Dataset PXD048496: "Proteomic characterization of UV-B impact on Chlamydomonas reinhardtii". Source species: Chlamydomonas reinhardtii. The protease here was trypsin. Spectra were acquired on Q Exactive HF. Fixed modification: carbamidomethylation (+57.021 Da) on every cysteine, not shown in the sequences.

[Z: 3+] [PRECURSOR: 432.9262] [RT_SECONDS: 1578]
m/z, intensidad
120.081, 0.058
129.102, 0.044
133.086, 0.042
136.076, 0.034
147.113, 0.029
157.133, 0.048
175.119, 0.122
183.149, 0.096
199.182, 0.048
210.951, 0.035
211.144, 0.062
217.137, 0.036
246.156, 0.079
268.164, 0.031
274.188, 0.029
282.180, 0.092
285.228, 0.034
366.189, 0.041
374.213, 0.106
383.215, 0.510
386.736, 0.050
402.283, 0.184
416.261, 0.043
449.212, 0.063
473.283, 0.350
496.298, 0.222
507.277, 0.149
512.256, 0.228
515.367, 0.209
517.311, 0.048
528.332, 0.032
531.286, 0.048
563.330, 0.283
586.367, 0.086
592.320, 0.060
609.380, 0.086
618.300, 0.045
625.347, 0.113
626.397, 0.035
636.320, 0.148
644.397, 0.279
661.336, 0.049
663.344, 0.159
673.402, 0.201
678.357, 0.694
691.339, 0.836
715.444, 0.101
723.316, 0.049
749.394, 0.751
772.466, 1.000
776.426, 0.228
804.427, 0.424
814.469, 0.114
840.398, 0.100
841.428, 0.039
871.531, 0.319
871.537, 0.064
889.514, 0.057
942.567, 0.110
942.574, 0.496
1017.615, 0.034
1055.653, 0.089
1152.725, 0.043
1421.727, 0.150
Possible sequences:
1) GSPLAVGAEIVRK, 0.99
Elemental formula: C57H101N17O17; Calculated monoisotopic mass: 1295.7561 Da; Cleavages seen: 8 of 12; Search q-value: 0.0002; Source protein: Mitochondrial substrate carrier protein (CHLRE_16g672650v5, A0A2K3CVN0); Position in protein: 23-35; Observed mass: 1295.757 Da
Peak identities: y1 +K (147.113) | y3 +VR (402.283) | y4 +I (515.367) | y6 +AE (715.444) | y7 +G (772.466) | y7(2+) (386.736) | y8 +V (871.537) | y9 +A (942.574) | y10 +L (1055.653) | y10(2+) (528.332) | y1-H2O (129.102) | y5-H2O (626.397) | int. PLA (282.180)